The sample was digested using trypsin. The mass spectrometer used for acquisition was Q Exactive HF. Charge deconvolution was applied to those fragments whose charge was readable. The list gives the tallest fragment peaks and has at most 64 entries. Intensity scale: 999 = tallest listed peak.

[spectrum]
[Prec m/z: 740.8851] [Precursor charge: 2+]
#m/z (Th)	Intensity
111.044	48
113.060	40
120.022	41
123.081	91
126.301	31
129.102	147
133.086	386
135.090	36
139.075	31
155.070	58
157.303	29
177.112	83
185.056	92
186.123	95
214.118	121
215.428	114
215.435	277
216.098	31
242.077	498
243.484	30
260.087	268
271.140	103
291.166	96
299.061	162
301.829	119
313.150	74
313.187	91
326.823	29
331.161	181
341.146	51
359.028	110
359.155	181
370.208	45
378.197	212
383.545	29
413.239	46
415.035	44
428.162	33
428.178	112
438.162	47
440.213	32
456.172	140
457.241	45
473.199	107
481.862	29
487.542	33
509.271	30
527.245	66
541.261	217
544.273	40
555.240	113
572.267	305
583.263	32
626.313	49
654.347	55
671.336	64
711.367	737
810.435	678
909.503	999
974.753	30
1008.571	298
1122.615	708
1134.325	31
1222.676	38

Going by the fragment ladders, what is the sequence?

Given a precursor m/z of 740.8851 and a charge of 2+, the neutral mass equals 1479.756 Da.

y-ion ladder, read starting at the C-terminus, from H2O plus a proton (19.018):
y ion 291.166: +272.148 = an unassigned stretch
y ion 378.197: +87.031 = S
y ion 541.261: +163.064 = Y
y ion 654.347: +113.086 = L/I
y ion 711.367: +57.020 = G
y ion 810.435: +99.068 = V
y ion 909.503: +99.068 = V
y ion 1008.571: +99.068 = V
y ion 1122.615: +114.044 = N
How far from the last y ion to MH+? 358.15 = an unassigned stretch

b-ion series, N-terminus onward, starting at 1.007 (a proton):
b ion 260.087: +259.080 = perhaps C(+57.02) + V, or M + Q (order unknown)
b ion 359.155: +99.068 = V
b ion 473.199: +114.044 = N
b ion 572.267: +99.068 = V
b ion 671.336: +99.069 = V

Reading, N- to C-terminus: [gap 259.080]VNVVVGLYS[gap 272.148] (unresolved stretches are given as masses). Read L as L or I.

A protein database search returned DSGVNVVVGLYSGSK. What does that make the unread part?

- DSG: calculated 259.080, observed 259.080
- GSK: calculated 272.148, observed 272.148
Its calculated mass is 1479.757 Da, and the precursor gives 1479.756.

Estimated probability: 0.99
Interpreted peaks:
291.166 → y3
378.197 → y4
541.261 → y5
654.347 → y6
711.367 → y7
810.435 → y8
909.503 → y9
1008.571 → y10
1122.615 → y11
260.087 → b3
359.155 → b4
473.199 → b5
572.267 → b6
671.336 → b7
129.102 → y1-H2O
185.056 → b2-H2O
242.077 → b3-H2O
341.146 → b4-H2O
456.172 → b5-NH3
555.240 → b6-NH3
331.161 → a4
544.273 → a6
186.123 → internal VN-CO
214.118 → internal VN
271.140 → internal GVN
313.187 → internal VNV
370.208 → internal GVNV